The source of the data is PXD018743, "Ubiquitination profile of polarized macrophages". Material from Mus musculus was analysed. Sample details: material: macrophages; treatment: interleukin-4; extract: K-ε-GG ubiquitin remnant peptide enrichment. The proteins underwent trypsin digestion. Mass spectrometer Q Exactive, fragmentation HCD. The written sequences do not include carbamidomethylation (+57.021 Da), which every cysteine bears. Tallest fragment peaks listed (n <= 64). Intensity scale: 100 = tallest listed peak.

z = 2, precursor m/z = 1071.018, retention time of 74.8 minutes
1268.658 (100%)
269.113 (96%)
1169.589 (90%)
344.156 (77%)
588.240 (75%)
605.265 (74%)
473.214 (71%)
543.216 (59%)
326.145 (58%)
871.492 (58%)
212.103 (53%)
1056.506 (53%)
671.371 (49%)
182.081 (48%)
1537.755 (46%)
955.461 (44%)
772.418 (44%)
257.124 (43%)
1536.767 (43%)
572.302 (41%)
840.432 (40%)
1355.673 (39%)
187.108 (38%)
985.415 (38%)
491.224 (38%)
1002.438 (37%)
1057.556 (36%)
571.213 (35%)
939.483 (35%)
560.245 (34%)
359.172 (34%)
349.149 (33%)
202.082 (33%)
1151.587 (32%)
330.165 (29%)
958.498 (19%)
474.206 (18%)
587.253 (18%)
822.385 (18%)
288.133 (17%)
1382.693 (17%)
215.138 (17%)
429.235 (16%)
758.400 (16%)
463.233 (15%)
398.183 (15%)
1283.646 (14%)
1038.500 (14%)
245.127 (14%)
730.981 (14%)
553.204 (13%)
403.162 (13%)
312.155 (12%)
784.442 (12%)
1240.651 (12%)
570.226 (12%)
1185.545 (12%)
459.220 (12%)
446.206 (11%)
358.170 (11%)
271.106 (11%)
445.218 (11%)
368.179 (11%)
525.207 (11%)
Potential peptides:
- AANSFNPNWSLK[+114.0429]DTLVSY, confident
Formula: C96H141N25O31 | Bonds covered: 9 of 17 | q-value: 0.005 | Observed mass: 2140.021 Da | Peptide ends: one end was not made by the enzyme | Residues whose order the peaks leave open: A1-N3, P7-W9, S10-L11, K12-L15
Ion assignments:
- y1, 182.08
- b3, 257.12
- y2, 269.11
- int. DTL-H2O, 312.16
- b4-H2O, 326.15
- int. DTL, 330.17
- b4, 344.16
- int. NSF, 349.15
- int. FNP, 359.17
- y3, 368.18
- int. PNW, 398.18
- int. DTLV, 429.24
- int. SFNP, 446.21
- int. K[+114.0429]DT, 459.22
- b5-H2O, 473.21
- b5, 491.22
- int. LK[+114.0429]DT, 572.30
- b6-H2O, 587.25
- b6-NH3, 588.24
- b6, 605.27
- int. PNWSLK[+114.0429], 840.43
- y7, 939.48
- b9-NH3, 985.42
- b9, 1002.44
- y12, 1536.77